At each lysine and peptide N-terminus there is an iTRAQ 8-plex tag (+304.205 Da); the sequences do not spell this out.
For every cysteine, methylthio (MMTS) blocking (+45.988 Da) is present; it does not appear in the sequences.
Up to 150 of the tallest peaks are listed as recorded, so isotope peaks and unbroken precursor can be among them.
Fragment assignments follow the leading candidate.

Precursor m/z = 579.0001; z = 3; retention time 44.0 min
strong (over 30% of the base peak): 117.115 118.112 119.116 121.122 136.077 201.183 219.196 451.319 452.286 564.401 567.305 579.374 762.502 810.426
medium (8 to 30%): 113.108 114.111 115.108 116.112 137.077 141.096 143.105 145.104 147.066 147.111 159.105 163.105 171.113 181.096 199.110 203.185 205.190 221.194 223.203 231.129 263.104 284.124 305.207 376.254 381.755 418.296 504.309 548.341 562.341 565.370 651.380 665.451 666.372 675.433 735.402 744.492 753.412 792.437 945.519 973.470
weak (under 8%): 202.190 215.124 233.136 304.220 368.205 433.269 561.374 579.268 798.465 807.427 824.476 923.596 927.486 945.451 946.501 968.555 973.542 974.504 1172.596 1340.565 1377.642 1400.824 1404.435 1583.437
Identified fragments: 451.319 [y1], 564.401 [y2], 665.451 [y3], 762.502 [y4], 381.755 [y4²⁺], 452.286 [b1], 567.305 [b2], 666.372 [b3], 753.412 [b4], 810.426 [b5], 744.492 [y4-H2O], 735.402 [b4-H2O], 171.113 [int PT-CO], 181.096 [int PT-H2O], 199.110 [int PT], 136.077 [Imm-Y], 113.108 [reporter], 114.111 [reporter], 115.108 [reporter], 116.112 [reporter], 117.115 [reporter], 118.112 [reporter], 119.116 [reporter], 121.122 [reporter]
Leading candidate: FDVSGYPTIK
Probability correct: 50%
Other possibilities: FDVSGYPTLK, 50%
Measured neutral mass: 1733.978 Da

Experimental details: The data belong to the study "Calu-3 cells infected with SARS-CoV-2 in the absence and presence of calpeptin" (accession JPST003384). The biological material was derived from Homo sapiens. The sample: strain: Calu-3; material: cells. The digest was prepared with trypsin. Spectra were acquired on TripleTOF 5600.